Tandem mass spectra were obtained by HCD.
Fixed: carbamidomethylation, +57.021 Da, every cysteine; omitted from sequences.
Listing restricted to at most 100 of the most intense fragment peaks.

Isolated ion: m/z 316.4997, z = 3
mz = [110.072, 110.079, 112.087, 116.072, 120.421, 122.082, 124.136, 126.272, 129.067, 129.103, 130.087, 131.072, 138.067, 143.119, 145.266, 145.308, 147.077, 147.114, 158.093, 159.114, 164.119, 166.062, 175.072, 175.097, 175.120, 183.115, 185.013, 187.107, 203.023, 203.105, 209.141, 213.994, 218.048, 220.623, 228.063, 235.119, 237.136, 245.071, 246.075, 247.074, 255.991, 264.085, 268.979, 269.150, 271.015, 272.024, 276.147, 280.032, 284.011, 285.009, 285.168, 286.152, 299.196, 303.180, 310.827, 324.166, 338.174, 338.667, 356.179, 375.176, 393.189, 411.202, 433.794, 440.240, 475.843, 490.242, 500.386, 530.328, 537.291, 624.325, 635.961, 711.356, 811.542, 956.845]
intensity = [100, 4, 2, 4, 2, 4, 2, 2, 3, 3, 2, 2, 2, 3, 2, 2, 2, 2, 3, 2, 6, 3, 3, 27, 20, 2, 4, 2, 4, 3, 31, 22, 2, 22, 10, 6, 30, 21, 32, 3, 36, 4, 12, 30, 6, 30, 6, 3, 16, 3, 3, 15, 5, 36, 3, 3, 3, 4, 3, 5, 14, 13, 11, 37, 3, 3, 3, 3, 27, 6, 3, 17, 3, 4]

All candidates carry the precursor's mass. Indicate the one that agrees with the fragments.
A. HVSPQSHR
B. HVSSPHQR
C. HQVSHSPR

HVSSPHQR, option B.

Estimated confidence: 0.99
Marked peaks:
110.072 H immonium
112.087 R-NH3 immonium
147.077 internal SS-CO
158.093 y1-NH3
159.114 internal VS-CO
175.072 internal SS
175.120 y1
187.107 internal VS
209.141 a2
220.623 y3^2
235.119 internal PH
237.136 b2
269.150 y4^2
285.168 y2-H2O
286.152 y2-NH3
303.180 y2
310.827 precursor-NH3^3
324.166 b3
356.179 y6^2
393.189 b4-H2O
411.202 b4
440.240 y3
490.242 b5-H2O
537.291 y4
624.325 y5
711.356 y6